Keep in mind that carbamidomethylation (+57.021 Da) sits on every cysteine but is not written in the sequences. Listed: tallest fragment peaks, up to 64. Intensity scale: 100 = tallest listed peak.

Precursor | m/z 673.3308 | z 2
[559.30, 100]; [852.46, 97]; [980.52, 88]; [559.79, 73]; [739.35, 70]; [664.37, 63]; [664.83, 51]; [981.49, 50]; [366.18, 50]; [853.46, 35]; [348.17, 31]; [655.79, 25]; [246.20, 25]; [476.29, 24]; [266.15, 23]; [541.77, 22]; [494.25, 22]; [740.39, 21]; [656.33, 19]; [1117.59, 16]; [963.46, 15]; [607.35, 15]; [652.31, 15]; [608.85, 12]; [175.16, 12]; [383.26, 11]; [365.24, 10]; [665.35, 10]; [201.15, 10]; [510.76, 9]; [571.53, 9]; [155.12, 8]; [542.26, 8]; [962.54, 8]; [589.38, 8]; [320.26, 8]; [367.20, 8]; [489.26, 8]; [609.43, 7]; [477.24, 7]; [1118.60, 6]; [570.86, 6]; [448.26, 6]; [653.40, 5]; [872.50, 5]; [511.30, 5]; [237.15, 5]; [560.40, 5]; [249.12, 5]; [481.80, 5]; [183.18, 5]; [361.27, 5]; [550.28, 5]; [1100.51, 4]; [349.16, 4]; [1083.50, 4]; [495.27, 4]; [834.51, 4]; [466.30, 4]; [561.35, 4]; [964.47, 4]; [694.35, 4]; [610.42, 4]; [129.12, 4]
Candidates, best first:
1) EVHQLSYNEAR, probability 0.99
Mods: none; Formula: C57H88N18O20; Theoretical neutral mass: 1344.6422 Da; Error: +3.6 ppm; Matched intensity: 69%; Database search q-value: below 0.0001; Taxon: Nitrosopumilus maritimus; Residues whose order the peaks leave open: N8-E9
Identified fragments: y1 175.16; a2 201.15; y2 246.20; b3-H2O 348.17; b3 366.18; b3+i 367.20; a4 466.30; b4-H2O 476.29; y8-H2O²⁺ 481.80; y4 489.26; b4 494.25; b4+i 495.27; y9²⁺ 559.30; b5-H2O 589.38; b5 607.35; y10²⁺ 608.85; y5 652.31; y5+i 653.40; prec-H2O²⁺ 664.37; b6 694.35; y6 739.35; y6+i 740.39; y7-H2O 834.51; y7 852.46; y7+i 853.46; y8-H2O 962.54; y8-NH3 963.46; y8-NH3+i 964.47; y8 980.52; y8+i 981.49; b9-NH3 1083.50; y9 1117.59; y9+i 1118.60

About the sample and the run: The origin of the sample is Nitrosopumilus maritimus SCM1. The digestion used trypsin. Data were collected on Orbitrap Fusion. Fragment masses are of low resolution, good to about 0.5 m/z.